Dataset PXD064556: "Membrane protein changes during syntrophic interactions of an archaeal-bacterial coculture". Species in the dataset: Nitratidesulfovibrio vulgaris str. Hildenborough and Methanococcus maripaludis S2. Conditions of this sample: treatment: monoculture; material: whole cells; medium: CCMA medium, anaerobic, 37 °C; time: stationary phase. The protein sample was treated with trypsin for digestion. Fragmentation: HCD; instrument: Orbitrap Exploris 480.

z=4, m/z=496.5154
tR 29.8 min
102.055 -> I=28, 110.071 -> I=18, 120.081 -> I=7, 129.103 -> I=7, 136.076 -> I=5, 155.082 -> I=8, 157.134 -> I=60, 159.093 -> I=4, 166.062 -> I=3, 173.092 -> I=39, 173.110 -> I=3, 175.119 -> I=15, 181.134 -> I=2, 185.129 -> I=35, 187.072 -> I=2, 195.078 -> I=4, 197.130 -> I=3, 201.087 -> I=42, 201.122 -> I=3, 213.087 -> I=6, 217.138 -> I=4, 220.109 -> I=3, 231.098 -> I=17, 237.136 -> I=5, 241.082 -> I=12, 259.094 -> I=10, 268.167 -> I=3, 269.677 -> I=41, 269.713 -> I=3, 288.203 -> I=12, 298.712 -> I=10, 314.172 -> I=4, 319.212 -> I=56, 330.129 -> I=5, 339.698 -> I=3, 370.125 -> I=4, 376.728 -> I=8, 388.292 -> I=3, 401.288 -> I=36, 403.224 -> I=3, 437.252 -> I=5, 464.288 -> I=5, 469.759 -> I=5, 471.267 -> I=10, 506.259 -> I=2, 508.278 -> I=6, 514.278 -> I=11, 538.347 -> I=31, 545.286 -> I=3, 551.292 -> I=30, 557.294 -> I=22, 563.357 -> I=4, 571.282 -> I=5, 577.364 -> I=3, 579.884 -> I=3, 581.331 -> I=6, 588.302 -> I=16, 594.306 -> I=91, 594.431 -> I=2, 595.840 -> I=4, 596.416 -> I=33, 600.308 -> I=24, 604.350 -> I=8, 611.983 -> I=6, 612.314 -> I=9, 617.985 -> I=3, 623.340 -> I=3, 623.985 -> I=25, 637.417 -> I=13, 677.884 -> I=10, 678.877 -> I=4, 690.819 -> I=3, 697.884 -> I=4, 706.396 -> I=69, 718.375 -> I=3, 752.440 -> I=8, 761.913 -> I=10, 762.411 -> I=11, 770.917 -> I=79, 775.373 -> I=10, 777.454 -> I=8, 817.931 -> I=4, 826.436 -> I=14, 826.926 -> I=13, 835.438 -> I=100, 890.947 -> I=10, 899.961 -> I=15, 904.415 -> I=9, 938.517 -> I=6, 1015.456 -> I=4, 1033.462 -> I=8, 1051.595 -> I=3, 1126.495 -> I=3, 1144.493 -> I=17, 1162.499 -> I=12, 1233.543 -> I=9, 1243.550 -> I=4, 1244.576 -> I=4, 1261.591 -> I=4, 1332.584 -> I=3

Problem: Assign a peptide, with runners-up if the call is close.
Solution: LAEEEGFRLGEDVHLLR, probability 99%

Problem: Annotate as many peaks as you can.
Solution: 102.055 -> imm(E), 110.071 -> imm(H), 120.081 -> imm(F), 157.134 -> a2, 173.092 -> internal AE-CO, 175.119 -> y1, 185.129 -> b2, 187.072 -> internal EG, 201.087 -> internal AE, 231.098 -> internal EE-CO, 237.136 -> internal VH, 241.082 -> internal EE-H2O, 259.094 -> internal EE, 269.677 -> y4²⁺, 288.203 -> y2, 314.172 -> b3, 319.212 -> y5²⁺, 330.129 -> internal AEE, 376.728 -> y6²⁺, 401.288 -> y3, 469.759 -> y8²⁺, 471.267 -> y12³⁺, 514.278 -> y13³⁺, 538.347 -> y4, 557.294 -> y14³⁺, 595.840 -> y10-NH3²⁺, 600.308 -> y15³⁺, 604.350 -> y10²⁺, 623.985 -> y16³⁺, 637.417 -> y5, 677.884 -> y11²⁺, 697.884 -> y12-NH3²⁺, 706.396 -> y12²⁺, 752.440 -> y6, 761.913 -> y13-H2O²⁺, 762.411 -> y13-NH3²⁺, 770.917 -> y13²⁺, 826.436 -> y14-H2O²⁺, 826.926 -> y14-NH3²⁺, 835.438 -> y14²⁺, 890.947 -> y15-H2O²⁺, 899.961 -> y15²⁺, 938.517 -> y8, 1051.595 -> y9

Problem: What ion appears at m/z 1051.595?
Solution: At m/z 1051.595 the ion is y9, which denotes the last 9 residues (LGEDVHLLR), charge 1+.